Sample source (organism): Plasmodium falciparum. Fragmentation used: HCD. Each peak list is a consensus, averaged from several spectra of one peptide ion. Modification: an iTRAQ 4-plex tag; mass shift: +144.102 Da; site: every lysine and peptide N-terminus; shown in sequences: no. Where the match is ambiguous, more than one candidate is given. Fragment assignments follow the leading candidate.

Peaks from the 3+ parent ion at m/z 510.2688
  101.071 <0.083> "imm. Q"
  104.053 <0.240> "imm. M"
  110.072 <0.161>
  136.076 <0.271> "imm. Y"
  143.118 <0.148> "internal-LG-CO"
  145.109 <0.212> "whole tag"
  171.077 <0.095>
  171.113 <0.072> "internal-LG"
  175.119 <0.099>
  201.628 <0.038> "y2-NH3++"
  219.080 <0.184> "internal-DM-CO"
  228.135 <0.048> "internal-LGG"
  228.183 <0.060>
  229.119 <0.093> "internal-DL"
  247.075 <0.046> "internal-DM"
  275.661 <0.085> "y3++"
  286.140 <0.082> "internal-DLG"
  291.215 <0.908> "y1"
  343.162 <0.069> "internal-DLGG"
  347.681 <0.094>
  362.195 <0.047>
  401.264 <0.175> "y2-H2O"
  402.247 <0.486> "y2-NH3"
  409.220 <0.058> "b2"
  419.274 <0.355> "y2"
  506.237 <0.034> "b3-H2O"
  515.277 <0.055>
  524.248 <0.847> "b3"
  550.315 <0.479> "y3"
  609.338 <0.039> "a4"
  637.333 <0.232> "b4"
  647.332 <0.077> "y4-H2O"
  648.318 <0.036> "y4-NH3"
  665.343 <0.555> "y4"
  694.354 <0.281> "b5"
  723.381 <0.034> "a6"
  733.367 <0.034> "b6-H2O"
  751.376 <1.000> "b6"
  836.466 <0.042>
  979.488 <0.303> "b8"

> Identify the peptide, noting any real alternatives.
- YTDLGGLDMQK | confident

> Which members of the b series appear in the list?
b2, b3, b4, b5, b6 and b8.

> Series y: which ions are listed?
y1, y2, y3 and y4.